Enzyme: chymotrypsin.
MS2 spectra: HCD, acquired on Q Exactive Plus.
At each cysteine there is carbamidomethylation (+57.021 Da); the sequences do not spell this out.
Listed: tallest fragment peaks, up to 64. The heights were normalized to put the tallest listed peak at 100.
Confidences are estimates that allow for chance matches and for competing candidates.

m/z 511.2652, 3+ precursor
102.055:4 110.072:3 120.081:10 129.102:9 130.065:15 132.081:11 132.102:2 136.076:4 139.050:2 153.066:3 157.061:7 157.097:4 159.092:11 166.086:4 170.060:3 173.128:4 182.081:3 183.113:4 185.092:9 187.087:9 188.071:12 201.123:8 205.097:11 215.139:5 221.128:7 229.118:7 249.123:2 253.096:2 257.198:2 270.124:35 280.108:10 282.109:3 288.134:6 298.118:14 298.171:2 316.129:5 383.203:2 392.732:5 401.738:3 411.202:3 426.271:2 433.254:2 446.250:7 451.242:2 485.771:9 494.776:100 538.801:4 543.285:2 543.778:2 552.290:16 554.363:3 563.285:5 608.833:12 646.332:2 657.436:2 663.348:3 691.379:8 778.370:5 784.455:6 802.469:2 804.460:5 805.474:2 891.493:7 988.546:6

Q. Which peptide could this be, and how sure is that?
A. EWLDPSIKKTEW (near certain, 99%)

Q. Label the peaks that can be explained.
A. 102.06 (a1); 157.10 (PS-CO internal); 159.09 (imm W); 173.13 (SI-CO internal); 183.11 (SI-H2O internal); 185.09 (PS internal); 187.09 (y1-H2O); 201.12 (SI internal); 205.10 (y1); 229.12 (LD internal); 257.20 (KK internal); 288.13 (a2); 298.12 (b2-H2O); 316.13 (b2); 411.20 (b3-H2O); 426.27 (PSIK internal); 446.25 (y7²⁺); 485.77 (y8-H2O²⁺); 494.78 (y8²⁺); 543.29 (y9-H2O²⁺); 543.78 (y9-NH3²⁺); 552.29 (y9²⁺); 554.36 (PSIKK internal); 563.29 (y4); 608.83 (y10²⁺); 691.38 (y5); 804.46 (y6); 891.49 (y7); 988.55 (y8)

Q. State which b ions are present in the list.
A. b2.

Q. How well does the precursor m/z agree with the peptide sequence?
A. +1.3 ppm, based on a calculated m/z of 511.2646.